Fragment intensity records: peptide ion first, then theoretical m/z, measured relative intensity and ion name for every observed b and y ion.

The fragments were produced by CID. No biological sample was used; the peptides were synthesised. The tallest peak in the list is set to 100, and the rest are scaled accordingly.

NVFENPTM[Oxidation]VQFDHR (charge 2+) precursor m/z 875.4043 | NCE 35
312.18 (26) [y2]
361.19 (11) [b3]
427.20 (9) [y3]
474.72 (1) [y7 2+]
490.23 (7) [b4]
525.25 (2) [y8 2+]
573.77 (9) [y9 2+]
574.27 (23) [y4]
604.27 (11) [b5]
630.79 (22) [y10 2+]
695.31 (10) [y11 2+]
701.33 (5) [b6]
702.33 (36) [y5]
768.85 (71) [y12 2+]
788.35 (2) [b13 2+]
801.40 (29) [y6]
802.37 (13) [b7]
818.38 (8) [y13 2+]
948.44 (10) [y7]
949.41 (12) [b8]
1048.48 (12) [b9]
1049.48 (11) [y8]
1146.54 (100) [y9]
1176.54 (7) [b10]
1260.58 (40) [y10]
1323.60 (4) [b11]
1389.62 (13) [y11]
1438.63 (9) [b12]
1536.69 (5) [y12]
1575.69 (7) [b13]

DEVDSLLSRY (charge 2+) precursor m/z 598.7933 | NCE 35
182.08 (17) [y1]
245.08 (43) [b2]
326.19 (1) [y5 2+]
338.18 (27) [y2]
344.15 (23) [b3]
425.21 (96) [y3]
427.22 (2) [y7 2+]
459.17 (15) [b4]
476.76 (8) [y8 2+]
508.26 (100) [b9 2+]
538.30 (94) [y4]
541.28 (2) [y9 2+]
546.20 (13) [b5]
651.38 (21) [y5]
659.29 (40) [b6]
738.41 (28) [y6]
772.37 (63) [b7]
853.44 (65) [y7]
859.40 (18) [b8]
952.51 (38) [y8]
1015.51 (94) [b9]
1081.55 (1) [y9]

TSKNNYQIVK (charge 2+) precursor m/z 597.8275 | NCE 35
189.09 (2) [b2]
246.18 (13) [y2]
273.14 (1) [b5 2+]
317.18 (4) [b3]
354.67 (1) [b6 2+]
359.27 (8) [y3]
382.72 (1) [y6 2+]
418.70 (4) [b7 2+]
431.22 (8) [b4]
439.74 (1) [y7 2+]
475.24 (6) [b8 2+]
487.32 (11) [y4]
503.79 (100) [y8 2+]
524.77 (2) [b9 2+]
545.27 (4) [b5]
547.30 (29) [y9 2+]
650.39 (11) [y5]
708.33 (6) [b6]
764.43 (23) [y6]
836.39 (8) [b7]
878.47 (79) [y7]
949.47 (19) [b8]
1006.57 (10) [y8]
1048.54 (23) [b9]
1093.60 (1) [y9]

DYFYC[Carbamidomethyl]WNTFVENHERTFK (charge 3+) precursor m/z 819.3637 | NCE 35
276.17 (1) [y4 2+]
279.10 (22) [b2]
294.18 (1) [y2]
395.23 (2) [y3]
409.22 (3) [y6 2+]
426.17 (35) [b3]
530.76 (7) [y8 2+]
551.33 (2) [y4]
580.30 (3) [y9 2+]
589.23 (13) [b4]
653.83 (7) [y10 2+]
704.35 (11) [y11 2+]
749.26 (15) [b5]
761.38 (40) [y12 2+]
854.42 (100) [y13 2+]
931.47 (3) [y7]
935.34 (57) [b6]
953.38 (1) [b14 2+]
1031.43 (3) [b15 2+]
1049.38 (2) [b7]
1060.52 (3) [y8]
1081.95 (6) [b16 2+]
1155.49 (2) [b17 2+]
1159.59 (4) [y9]
1171.03 (1) [y17 2+]
1297.50 (2) [b9]
1306.65 (1) [y10]
1396.57 (1) [b10]
1407.70 (1) [y11]
1525.61 (1) [b11]

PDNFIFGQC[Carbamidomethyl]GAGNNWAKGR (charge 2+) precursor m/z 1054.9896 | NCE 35
327.13 (4) [b3]
360.24 (8) [y3]
431.27 (4) [y4]
474.20 (9) [b4]
587.28 (8) [b5]
595.78 (4) [y11 2+]
617.35 (5) [y5]
659.81 (3) [y12 2+]
688.32 (2) [y13 2+]
731.39 (13) [y6]
734.35 (8) [b6]
761.85 (6) [y14 2+]
791.37 (6) [b7]
818.39 (7) [y15 2+]
845.44 (7) [y7]
891.93 (8) [y16 2+]
902.46 (30) [y8]
919.43 (7) [b8]
939.42 (12) [b17 2+]
948.95 (100) [y17 2+]
973.50 (12) [y9]
1006.46 (16) [y18 2+]
1030.52 (36) [y10]
1079.46 (3) [b9]
1136.48 (4) [b10]
1190.55 (40) [y11]
1207.52 (6) [b11]
1264.54 (2) [b12]
1318.61 (13) [y12]
1375.63 (78) [y13]
1378.58 (5) [b13]
1492.63 (7) [b14]
1522.70 (79) [y14]
1635.78 (14) [y15]
1678.71 (2) [b15]
1749.74 (7) [b16]
1782.85 (3) [y16]
1877.84 (11) [b17]
1934.86 (5) [b18]

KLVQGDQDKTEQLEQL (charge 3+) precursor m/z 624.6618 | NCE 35
242.19 (6) [b2]
260.16 (8) [y2]
341.25 (1) [b3]
385.21 (1) [b7 2+]
389.20 (4) [y3]
442.73 (1) [b8 2+]
469.31 (1) [b4]
502.29 (5) [y4]
506.77 (4) [b9 2+]
552.28 (1) [y9 2+]
557.30 (3) [b10 2+]
630.35 (1) [y5]
641.36 (1) [b6]
685.85 (26) [b12 2+]
702.34 (1) [y12 2+]
742.39 (49) [b13 2+]
759.39 (1) [y6]
766.37 (1) [y13 2+]
769.42 (1) [b7]
806.91 (85) [b14 2+]
815.90 (1) [y14 2+]
860.44 (2) [y7]
870.94 (100) [b15 2+]
872.44 (22) [y15 2+]
884.45 (1) [b8]
1012.54 (1) [b9]
1242.63 (1) [b11]

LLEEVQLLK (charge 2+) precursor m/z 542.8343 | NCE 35
227.18 (24) [b2]
251.17 (1) [y4 2+]
260.20 (5) [y2]
300.71 (1) [y5 2+]
356.22 (5) [b3]
373.28 (8) [y3]
429.75 (4) [y7 2+]
485.26 (5) [b4]
486.29 (6) [y8 2+]
501.34 (12) [y4]
584.33 (6) [b5]
600.41 (10) [y5]
712.39 (6) [b6]
729.45 (17) [y6]
825.47 (8) [b7]
858.49 (100) [y7]
938.56 (19) [b8]
971.58 (4) [y8]